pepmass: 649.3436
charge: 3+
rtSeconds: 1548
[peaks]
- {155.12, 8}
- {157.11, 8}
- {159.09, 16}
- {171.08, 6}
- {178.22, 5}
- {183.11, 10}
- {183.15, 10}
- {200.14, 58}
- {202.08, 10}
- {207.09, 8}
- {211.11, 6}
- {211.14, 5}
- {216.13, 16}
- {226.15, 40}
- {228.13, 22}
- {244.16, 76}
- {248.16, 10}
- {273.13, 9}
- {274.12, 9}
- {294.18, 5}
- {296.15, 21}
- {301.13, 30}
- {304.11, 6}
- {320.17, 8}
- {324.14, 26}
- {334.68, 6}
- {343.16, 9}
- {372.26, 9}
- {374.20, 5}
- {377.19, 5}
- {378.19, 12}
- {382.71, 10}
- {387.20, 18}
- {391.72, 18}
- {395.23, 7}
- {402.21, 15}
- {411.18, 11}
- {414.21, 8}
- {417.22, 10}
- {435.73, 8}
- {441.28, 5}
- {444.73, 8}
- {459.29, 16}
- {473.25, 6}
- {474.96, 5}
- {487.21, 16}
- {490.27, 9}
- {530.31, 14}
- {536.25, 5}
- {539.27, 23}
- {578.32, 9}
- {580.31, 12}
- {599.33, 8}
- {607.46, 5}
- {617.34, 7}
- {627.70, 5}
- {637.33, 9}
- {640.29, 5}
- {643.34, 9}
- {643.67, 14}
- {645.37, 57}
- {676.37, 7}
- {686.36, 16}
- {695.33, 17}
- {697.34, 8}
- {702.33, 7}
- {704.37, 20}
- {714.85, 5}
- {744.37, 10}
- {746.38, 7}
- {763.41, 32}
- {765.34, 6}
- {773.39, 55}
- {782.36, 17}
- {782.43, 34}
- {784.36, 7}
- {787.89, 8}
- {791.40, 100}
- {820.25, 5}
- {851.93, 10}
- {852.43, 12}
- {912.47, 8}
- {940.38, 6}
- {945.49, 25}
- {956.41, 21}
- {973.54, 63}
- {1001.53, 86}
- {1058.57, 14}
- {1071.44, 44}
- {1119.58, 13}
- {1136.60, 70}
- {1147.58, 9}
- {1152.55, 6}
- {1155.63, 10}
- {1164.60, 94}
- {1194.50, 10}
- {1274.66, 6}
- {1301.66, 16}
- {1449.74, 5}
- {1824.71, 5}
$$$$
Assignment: RPYLSSSPLYHWSKPK 99%
Calculated monoisotopic mass: 1945.0210 Da; Mass error: -6.2 ppm; Matched intensity: 73%; Cleavages seen: 12 of 15; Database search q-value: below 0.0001; Protein match: Beta-mannosidase (Fjoh_2713, A5FGD2); Species: Flavobacterium johnsoniae; Stretches of unproven order: R1-Y3, P15-K16
Peak annotations: imm(W) (159.09), int PL-CO (183.15), int PL (211.14), int SK (216.13), y2-H2O (226.15), y2 (244.16), int YH-CO (273.13), int WS (274.12), int HW-CO (296.15), int YH (301.13), int HW (324.14), y3 (372.26), y6-H2O^2 (382.71), b7-H2O^2 (387.20), y6^2 (391.72), int WSK (402.21), int HWS (411.18), int LYH (414.21), b3 (417.22), b8-H2O^2 (435.73), y4-H2O (441.28), b8^2 (444.73), y4 (459.29), y7^2 (473.25), int YHW (487.21), b4 (530.31), int HWSK (539.27), y9^2 (578.32), b5-H2O (599.33), b5 (617.34), prec-H2O^3 (643.34), prec-NH3^3 (643.67), y5 (645.37), a6 (676.37), b6-H2O (686.36), int PLYHW (697.34), b6 (704.37), b12^2 (744.37), a7 (763.41), b7-H2O (773.39), y6 (782.43), b13^2 (787.89), b7 (791.40), b14^2 (851.93), b14^2 isotope (852.43), y7 (945.49), a9 (973.54), b9 (1001.53), y8 (1058.57), a10 (1136.60), b10-NH3 (1147.58), y9 (1155.63), b10 (1164.60), b11 (1301.66)

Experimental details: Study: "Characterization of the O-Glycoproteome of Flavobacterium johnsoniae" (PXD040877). Sample source (organism): Flavobacterium johnsoniae UW101. The sample: strain: UW101; material: soluble fraction; extract: SDS-PAGE gel bands, trypsin digest. enzyme=trypsin. The data come from Orbitrap Fusion Lumos.